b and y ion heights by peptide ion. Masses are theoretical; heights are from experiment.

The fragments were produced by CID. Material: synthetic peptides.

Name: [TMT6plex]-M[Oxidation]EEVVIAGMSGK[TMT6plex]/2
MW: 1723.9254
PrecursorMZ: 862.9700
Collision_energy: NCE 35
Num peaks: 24
376.276 40 y1
377.206 18 b1
433.297 15 y2
506.248 15 b2
520.329 32 y3
545.828 2 y9^2+
610.350 8 y10^2+
635.291 20 b3
651.370 18 y4
708.391 85 y5
734.359 38 b4
779.428 95 y6
833.428 100 b5
892.512 58 y7
946.512 38 b6
991.581 45 y8
1017.549 35 b7
1074.570 15 b8
1090.649 30 y9
1205.611 12 b9
1219.692 25 y10
1292.643 15 b10
1348.734 18 y11
1349.664 27 b11

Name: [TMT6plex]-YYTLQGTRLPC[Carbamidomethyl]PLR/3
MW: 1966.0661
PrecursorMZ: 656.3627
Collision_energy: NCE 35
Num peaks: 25
321.673 4 y5^2+
378.215 2 y6^2+
385.256 9 y3
393.234 16 b1
456.266 2 y7^2+
506.790 3 y8^2+
535.300 4 y9^2+
545.286 4 y4
556.297 12 b2
599.330 5 y10^2+
606.832 28 b8^2+
642.339 100 y5
663.374 7 b9^2+
706.396 6 y12^2+
711.901 2 b10^2+
755.423 20 y6
770.429 21 b4
787.927 20 y13^2+
791.916 79 b11^2+
840.443 8 b12^2+
896.984 58 b13^2+
898.487 20 b5
911.524 1 y7
955.509 3 b6
1056.556 3 b7

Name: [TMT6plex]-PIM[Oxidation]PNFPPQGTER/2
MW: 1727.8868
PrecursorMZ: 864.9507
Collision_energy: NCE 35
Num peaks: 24
304.162 2 y2
327.223 1 b1
344.175 2 y6^2+
440.307 40 b2
462.231 5 y4
523.257 44 y9^2+
571.783 1 y10^2+
587.342 36 b3
590.289 2 y5
684.395 2 b4
687.342 10 y6
701.843 3 y12^2+
784.395 66 y7
798.438 9 b5
931.463 15 y8
945.507 45 b6
1042.559 4 b7
1045.506 5 y9
1142.559 100 y10
1267.671 7 b9
1289.594 18 y11
1324.692 1 b10
1402.678 2 y12
1554.782 10 b12

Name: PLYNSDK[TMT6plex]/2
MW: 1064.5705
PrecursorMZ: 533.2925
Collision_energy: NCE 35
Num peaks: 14
211.144 19 b2
346.692 1 y4^2+
374.207 12 b3
376.276 100 y1
428.224 5 y5^2+
484.766 7 y6^2+
488.250 16 b4
491.303 27 y2
575.282 6 b5
578.335 86 y3
690.309 8 b6
692.378 49 y4
855.441 62 y5
968.525 4 y6

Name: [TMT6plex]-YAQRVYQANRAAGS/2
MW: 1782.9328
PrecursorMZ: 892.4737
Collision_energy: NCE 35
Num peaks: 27
393.234 12 b1
461.247 4 y5
464.271 11 b2
569.814 4 b7^2+
575.290 4 y6
592.329 9 b3
596.813 4 y11^2+
605.333 3 b8^2+
646.327 8 y7
660.842 3 y12^2+
662.354 11 b9^2+
696.361 6 y13^2+
740.405 60 b10^2+
748.430 11 b4
774.385 4 y8
775.923 16 b11^2+
811.442 10 b12^2+
839.952 100 b13^2+
847.499 9 b5
937.449 16 y9
1010.562 12 b6
1036.517 18 y10
1138.621 9 b7
1192.618 6 y11
1209.658 8 b8
1323.701 8 b9
1391.714 1 y13

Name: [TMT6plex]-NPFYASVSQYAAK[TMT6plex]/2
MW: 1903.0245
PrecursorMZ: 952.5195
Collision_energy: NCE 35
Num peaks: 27
344.213 59 b1
376.276 46 y1
441.266 8 b2
447.313 36 y2
448.756 8 y6^2+
518.350 30 y3
588.334 38 b3
658.856 2 y10^2+
681.413 46 y4
751.398 62 b4
780.917 11 y12^2+
809.472 19 y5
822.435 56 b5
896.504 100 y6
909.467 34 b6
995.572 23 y7
1008.535 22 b7
1082.604 66 y8
1095.567 18 b8
1153.641 57 y9
1223.626 15 b9
1316.705 32 y10
1386.689 13 b10
1457.726 14 b11
1463.773 5 y11
1528.763 16 b12
1560.826 66 y12

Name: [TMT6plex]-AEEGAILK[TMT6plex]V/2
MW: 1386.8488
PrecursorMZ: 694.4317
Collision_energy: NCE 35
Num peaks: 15
301.207 12 b1
430.250 26 b2
475.344 27 y2
559.292 39 b3
588.428 37 y3
616.314 17 b4
635.892 100 b8^2+
687.351 20 b5
701.512 13 y4
772.549 12 y5
800.435 37 b6
829.571 48 y6
913.519 26 b7
958.613 31 y7
1087.656 21 y8

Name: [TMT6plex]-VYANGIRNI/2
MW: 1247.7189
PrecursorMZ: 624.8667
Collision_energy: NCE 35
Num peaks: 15
329.239 29 b1
402.246 9 y3
492.302 24 b2
502.298 100 b7^2+
515.330 12 y4
559.319 74 b8^2+
563.339 18 b3
572.352 15 y5
677.382 15 b4
686.394 12 y6
734.403 24 b5
757.432 18 y7
847.488 29 b6
920.495 68 y8
1117.632 6 b8

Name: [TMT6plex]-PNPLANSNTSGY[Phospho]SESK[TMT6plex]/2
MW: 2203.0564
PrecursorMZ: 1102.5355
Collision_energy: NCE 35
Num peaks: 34
376.276 35 y1
441.266 92 b2
463.308 63 y2
538.319 18 b3
592.350 11 y3
651.403 85 b4
679.382 29 y4
684.798 2 y10^2+
722.440 100 b5
777.338 2 y12^2+
833.880 2 y13^2+
836.483 83 b6
882.406 9 y14^2+
922.412 12 y5
923.515 34 b7
939.428 10 y15^2+
979.434 44 y6
1037.558 73 b8
1066.466 70 y7
1138.605 32 b9
1167.513 39 y8
1225.637 24 b10
1281.556 32 y9
1282.659 14 b11
1368.588 65 y10
1482.631 60 y11
1525.689 18 b12
1553.668 48 y12
1612.721 3 b13
1666.752 12 y13
1741.763 27 b14
1763.805 58 y14
1828.795 9 b15
1877.848 7 y15

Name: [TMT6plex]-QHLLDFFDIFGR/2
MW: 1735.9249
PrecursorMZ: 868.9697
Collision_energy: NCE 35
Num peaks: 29
358.229 19 b1
377.698 3 y6^2+
379.209 4 y3
492.293 54 y4
495.288 19 b2
508.745 1 y8^2+
565.287 1 y9^2+
607.320 9 y5
608.372 18 b3
621.830 3 y10^2+
623.327 26 b8^2+
679.869 7 b9^2+
690.359 2 y11^2+
721.456 20 b4
753.403 3 b10^2+
754.388 8 y6
781.914 6 b11^2+
836.483 100 b5
901.457 88 y7
983.551 7 b6
1016.484 41 y8
1129.568 29 y9
1130.620 16 b7
1242.652 26 y10
1245.646 58 b8
1358.731 7 b9
1379.711 27 y11
1505.799 2 b10
1562.820 9 b11